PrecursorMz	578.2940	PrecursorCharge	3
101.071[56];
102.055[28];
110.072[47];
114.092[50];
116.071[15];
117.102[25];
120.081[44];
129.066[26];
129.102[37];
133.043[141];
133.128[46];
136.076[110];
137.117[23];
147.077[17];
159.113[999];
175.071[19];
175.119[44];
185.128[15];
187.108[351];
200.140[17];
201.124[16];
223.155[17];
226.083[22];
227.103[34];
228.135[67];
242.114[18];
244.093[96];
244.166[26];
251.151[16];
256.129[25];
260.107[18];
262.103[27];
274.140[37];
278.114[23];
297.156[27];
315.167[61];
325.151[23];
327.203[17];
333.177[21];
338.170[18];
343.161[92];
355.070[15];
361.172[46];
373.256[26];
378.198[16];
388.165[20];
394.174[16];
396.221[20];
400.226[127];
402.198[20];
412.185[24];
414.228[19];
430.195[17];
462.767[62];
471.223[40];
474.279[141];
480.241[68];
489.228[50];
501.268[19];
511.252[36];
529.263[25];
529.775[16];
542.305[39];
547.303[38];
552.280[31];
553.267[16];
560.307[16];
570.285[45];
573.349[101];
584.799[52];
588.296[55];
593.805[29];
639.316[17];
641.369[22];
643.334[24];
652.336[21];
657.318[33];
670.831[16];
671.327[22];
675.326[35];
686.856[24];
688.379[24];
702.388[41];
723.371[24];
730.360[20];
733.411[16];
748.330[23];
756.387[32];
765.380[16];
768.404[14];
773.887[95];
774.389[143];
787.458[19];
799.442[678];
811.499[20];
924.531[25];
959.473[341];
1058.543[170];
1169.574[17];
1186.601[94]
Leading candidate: SVSSSVQVC(+57.02)PEVGKRN
Probability: 99%
PTMs: carbamidomethylation on C9 | Monoisotopic mass: 1731.8574 Da | Precursor error: +1.6 ppm | Precursor neutral mass: 1731.860 Da
Fragment assignments:
474.279  y4
573.349  y5
702.388  y6
799.442  y7
400.226  y7 2+
959.473  y8
480.241  y8 2+
1058.543  y9
529.775  y9 2+
1186.601  y10
593.805  y10 2+
643.334  y11 2+
686.856  y12 2+
773.887  y14 2+
187.108  b2
274.140  b3
361.172  b4
675.326  b7
1169.574  y10-NH3
584.799  y10-H2O 2+
765.380  y14-NH3 2+
256.129  b3-H2O
343.161  b4-H2O
430.195  b5-H2O
529.263  b6-H2O
657.318  b7-H2O
756.387  b8-H2O
159.113  a2
333.177  a4
147.077  internal SS-CO
175.071  internal SS
200.140  internal VQ-CO
227.103  internal PE
228.135  internal VQ
244.093  internal SSS-H2O
260.107  internal VC(+57.02)
262.103  internal SSS
297.156  internal SVQ-H2O
315.167  internal SVQ
327.203  internal VQV
388.165  internal QVC(+57.02)
402.198  internal SSVQ
101.071  imm(Q)
102.055  imm(E)
133.043  imm(C(cam))
774.389  y14 2+ iso1

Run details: Sampled organism(s): Homo sapiens. The method of fragmentation was HCD.